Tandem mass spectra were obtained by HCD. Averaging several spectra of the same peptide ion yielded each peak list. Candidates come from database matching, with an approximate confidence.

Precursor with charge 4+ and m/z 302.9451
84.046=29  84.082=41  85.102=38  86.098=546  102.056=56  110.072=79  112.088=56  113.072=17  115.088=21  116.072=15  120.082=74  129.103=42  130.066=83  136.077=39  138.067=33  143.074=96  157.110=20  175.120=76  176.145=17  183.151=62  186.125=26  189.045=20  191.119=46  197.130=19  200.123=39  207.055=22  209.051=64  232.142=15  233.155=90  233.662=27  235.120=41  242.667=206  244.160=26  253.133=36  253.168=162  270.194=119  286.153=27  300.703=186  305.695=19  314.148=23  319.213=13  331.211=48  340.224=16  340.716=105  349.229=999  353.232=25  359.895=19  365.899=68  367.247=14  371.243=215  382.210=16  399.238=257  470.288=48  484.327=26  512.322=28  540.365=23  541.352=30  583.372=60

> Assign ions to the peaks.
{"y1 +R": 175.120, "y2 +G": 232.142, "y3 +V": 331.211, "y4²⁺ +R": 244.160, "y5²⁺ +L": 300.703, "y6²⁺ +P": 349.229, "y6³⁺": 233.155, "y9³⁺ +REL": 365.899, "b2 +LR": 270.194, "b3 +E": 399.238, "b3²⁺": 200.123, "b4 +L": 512.322, "y1-H2O": 157.110, "y5-NH3": 583.372, "y6-NH3²⁺": 340.716, "b2-NH3": 253.168, "b3-NH3": 382.210, "b3-H2O²⁺": 191.119, "a3": 371.243, "a4": 484.327, "int(RE)": 286.153, "int(PLR)": 367.247, "imm E-H2O": 84.046, "imm L/I": 86.098, "imm E": 102.056, "imm R-NH3": 112.088}

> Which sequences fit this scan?
1. LRELPLRVGR - 0.99

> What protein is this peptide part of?
tRNA uridine 5-carboxymethylaminomethyl modification enzyme MnmG (mnmG, P0A6U3), residues 187 to 196.

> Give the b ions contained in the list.
b2, b3 and b4.